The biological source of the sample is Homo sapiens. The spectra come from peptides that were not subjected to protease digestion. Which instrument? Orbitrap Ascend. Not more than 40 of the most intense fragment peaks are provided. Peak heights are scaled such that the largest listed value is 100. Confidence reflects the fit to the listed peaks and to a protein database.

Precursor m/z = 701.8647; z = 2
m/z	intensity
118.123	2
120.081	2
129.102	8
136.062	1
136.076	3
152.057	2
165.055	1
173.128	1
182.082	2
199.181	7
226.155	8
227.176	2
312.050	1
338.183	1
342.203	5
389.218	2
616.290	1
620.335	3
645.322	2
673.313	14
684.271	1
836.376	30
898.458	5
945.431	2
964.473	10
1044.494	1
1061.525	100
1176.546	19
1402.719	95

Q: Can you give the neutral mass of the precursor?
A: 1401.715 Da, where the mass equals 2 times (m/z − 1.00728).

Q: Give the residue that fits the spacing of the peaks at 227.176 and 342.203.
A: Observed 115.027, residue mass 115.027, matched to aspartate (D).

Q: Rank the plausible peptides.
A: LLDPKYGMFRY
Confidence: 99%

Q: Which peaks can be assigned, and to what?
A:
m/z 120.08: imm. F
m/z 136.08: imm. Y
m/z 182.08: y1
m/z 199.18: a2
m/z 226.16: PK internal
m/z 227.18: b2
m/z 338.18: y2
m/z 342.20: b3
m/z 389.22: PKY internal
m/z 616.29: y4
m/z 645.32: y10²⁺
m/z 673.31: y5
m/z 836.38: y6
m/z 964.47: y7
m/z 1044.49: y8-NH3
m/z 1061.53: y8
m/z 1176.55: y9
m/z 1402.72: precursor